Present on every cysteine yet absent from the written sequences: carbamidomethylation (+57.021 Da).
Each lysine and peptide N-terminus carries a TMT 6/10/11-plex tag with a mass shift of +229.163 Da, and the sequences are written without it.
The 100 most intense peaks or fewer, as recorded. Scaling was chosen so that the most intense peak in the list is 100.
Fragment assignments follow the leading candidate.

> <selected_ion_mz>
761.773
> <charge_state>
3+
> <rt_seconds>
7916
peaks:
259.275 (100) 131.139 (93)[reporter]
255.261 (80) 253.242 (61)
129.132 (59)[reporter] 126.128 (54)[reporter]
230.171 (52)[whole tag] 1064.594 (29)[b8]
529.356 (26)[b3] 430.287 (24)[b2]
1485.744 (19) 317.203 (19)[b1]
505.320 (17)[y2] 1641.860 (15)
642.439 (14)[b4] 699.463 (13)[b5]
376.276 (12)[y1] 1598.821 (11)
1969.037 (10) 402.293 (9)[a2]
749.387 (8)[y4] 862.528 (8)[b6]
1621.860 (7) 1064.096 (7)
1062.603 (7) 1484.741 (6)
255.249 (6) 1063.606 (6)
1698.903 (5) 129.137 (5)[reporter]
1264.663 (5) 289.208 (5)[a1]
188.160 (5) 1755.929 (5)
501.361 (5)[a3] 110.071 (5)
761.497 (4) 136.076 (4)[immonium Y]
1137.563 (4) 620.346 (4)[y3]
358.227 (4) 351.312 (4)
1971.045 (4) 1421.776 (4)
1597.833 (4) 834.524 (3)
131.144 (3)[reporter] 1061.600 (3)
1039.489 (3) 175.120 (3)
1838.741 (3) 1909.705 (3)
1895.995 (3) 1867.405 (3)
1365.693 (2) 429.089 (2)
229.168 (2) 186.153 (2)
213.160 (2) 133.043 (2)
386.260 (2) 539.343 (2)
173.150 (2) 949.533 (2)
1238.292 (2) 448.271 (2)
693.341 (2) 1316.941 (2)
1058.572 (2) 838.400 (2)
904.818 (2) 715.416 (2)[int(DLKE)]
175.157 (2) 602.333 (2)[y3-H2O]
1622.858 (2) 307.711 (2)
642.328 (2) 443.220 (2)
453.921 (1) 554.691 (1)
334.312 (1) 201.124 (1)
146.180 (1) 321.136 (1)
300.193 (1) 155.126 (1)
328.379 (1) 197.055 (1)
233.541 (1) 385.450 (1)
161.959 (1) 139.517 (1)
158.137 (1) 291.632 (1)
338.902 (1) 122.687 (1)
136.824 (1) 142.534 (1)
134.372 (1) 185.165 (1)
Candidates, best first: {"SIVLGYSDLKEDEK": "firm"}
Modifications: only the fixed ones
Formula: C94[13C]12H174N19[15N]3O32
Monoisotopic mass: 2282.2978 Da
Species: Mytilus galloprovincialis

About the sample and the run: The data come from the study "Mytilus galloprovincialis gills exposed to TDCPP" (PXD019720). Taxon: Mytilus galloprovincialis. Experimental condition: run type: fraction series; material: gills; mixed conditions: control, solvent control (acetone) and TDCPP 10 µg/L at 7 and 28 days; extract: high pH reversed-phase peptide fraction; fraction: fraction 5. Digestion protease: trypsin. The measurements were made on LTQ Orbitrap Elite.